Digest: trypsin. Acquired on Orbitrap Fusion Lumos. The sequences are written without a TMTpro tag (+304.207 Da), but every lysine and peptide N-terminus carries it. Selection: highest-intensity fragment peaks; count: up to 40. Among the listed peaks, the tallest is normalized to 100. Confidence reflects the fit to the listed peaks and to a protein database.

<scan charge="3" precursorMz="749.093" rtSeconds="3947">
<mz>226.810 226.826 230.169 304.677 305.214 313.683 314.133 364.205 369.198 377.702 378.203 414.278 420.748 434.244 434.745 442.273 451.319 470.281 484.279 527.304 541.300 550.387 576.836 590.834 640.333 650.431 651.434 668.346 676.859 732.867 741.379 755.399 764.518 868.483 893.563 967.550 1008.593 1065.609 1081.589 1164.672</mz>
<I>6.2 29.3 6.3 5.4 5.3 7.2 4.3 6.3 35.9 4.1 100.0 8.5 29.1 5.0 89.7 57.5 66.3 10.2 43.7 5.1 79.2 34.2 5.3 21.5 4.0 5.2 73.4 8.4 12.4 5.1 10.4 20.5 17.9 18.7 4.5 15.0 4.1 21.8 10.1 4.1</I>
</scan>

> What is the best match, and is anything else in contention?
1) HPSEIVNVGDEITVK: 0.99

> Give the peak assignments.
304.677: b3-H2O++
305.214: intact tag
313.683: b3++
314.133: internal PSE
369.198: b4-H2O++
378.203: b4++
414.278: a1
434.745: b5++
442.273: b1
451.319: y1
484.279: b6++
541.300: b7++
550.387: y2
590.834: b8++
640.333: internal PSEIVN
651.434: y3
668.346: b10-NH3++
676.859: b10++
732.867: b11-NH3++
741.379: b11++
755.399: b4
764.518: y4
868.483: b5
893.563: y5
967.550: b6
1008.593: y6
1065.609: y7
1081.589: b7
1164.672: y8